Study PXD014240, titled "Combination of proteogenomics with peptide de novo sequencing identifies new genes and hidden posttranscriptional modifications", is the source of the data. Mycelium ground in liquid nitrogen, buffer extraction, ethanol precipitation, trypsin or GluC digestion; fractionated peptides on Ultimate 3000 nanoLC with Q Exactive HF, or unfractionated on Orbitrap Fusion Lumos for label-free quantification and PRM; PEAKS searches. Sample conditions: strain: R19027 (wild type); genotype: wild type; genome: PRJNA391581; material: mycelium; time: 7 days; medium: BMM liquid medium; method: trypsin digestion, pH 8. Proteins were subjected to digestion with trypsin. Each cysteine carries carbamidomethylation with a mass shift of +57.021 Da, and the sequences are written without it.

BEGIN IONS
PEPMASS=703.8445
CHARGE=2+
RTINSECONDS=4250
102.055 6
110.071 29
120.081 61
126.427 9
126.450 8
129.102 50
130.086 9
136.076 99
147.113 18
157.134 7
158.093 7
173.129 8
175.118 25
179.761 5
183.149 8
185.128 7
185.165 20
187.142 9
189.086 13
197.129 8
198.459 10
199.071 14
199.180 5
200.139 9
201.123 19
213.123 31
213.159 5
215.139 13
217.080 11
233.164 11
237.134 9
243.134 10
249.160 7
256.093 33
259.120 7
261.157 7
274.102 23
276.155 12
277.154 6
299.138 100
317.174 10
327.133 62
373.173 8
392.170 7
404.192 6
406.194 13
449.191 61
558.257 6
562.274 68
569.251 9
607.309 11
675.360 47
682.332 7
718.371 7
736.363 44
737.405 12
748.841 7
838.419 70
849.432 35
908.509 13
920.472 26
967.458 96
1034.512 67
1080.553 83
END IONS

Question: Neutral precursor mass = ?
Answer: 1405.674 Da, i.e. (m/z − 1.00728) × 2.

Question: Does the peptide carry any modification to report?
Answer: No.

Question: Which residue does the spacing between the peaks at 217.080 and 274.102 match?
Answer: The residue mass of glycine (G) is 57.021, which matches the gap of 57.022.

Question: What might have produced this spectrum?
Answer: DTGVNAIESLMEK, confident

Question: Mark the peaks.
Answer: 1034.512 (y9); 129.102 (y1-H2O); 736.363 (y6); 849.432 (y7); 256.093 (b3-H2O); 920.472 (y8); 274.102 (b3); 147.113 (y1); 199.071 (b2-H2O); 189.086 (a2); 276.155 (y2); 607.309 (y5); 217.080 (b2); 130.086 (y1-NH3); 373.173 (b4); 558.257 (b6); 102.055 (immonium E)